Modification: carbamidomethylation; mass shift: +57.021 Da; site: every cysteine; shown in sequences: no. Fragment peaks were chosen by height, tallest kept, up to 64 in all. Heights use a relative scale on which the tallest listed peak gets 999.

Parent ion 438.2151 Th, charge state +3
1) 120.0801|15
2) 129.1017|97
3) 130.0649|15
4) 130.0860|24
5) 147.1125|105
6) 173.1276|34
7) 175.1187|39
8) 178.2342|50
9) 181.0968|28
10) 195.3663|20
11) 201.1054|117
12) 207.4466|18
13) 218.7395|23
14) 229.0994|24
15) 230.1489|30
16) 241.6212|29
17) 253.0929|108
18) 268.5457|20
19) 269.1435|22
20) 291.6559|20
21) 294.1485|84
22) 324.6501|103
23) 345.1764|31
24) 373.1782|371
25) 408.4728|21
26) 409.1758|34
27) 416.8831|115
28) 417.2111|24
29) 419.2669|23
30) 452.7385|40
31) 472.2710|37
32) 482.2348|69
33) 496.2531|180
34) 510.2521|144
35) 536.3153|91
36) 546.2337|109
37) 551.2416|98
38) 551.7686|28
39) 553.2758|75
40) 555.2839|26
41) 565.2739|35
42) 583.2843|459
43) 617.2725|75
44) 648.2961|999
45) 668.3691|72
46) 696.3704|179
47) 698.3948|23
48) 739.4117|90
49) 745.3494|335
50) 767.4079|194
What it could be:
1. [Gln->pyro-Glu]-QRLDSLAHDM[Oxidation]K - very strong
Formula: C54H89N17O19S
Calculated monoisotopic mass: 1311.6241 Da
Precursor error: -0.5 ppm
Explained intensity: 45%
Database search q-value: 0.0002
Protein: non-specific serine/threonine protein kinase (LOC113507599, A0A7E5WZD4)
Protein's organism: Trichoplusia ni
Interpreted peaks:
- y1-H2O, 129.10
- y1-NH3, 130.09
- y1, 147.11
- y2-CH4SO, 230.15
- y2, 294.15
- y3-CH4SO, 345.18
- y3, 409.18
- precursor-CH4SO+++, 416.88
- b8++, 452.74
- y4-CH4SO, 482.23
- b4, 496.25
- b9++, 510.25
- y4, 546.23
- y5-CH4SO, 553.28
- b5-H2O, 565.27
- b5, 583.28
- y5, 617.27
- a6, 668.37
- b6, 696.37
- a7, 739.41
- b7, 767.41

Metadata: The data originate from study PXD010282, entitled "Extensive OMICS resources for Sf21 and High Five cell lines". Species in the dataset: Spodoptera frugiperda and Trichoplusia ni. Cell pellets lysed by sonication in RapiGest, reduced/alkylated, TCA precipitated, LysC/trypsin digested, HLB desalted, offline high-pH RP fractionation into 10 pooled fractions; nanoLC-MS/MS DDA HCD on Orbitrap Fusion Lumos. The proteins had been digested by trypsin. The software merged each recognised isotope cluster into one peak at charge 1.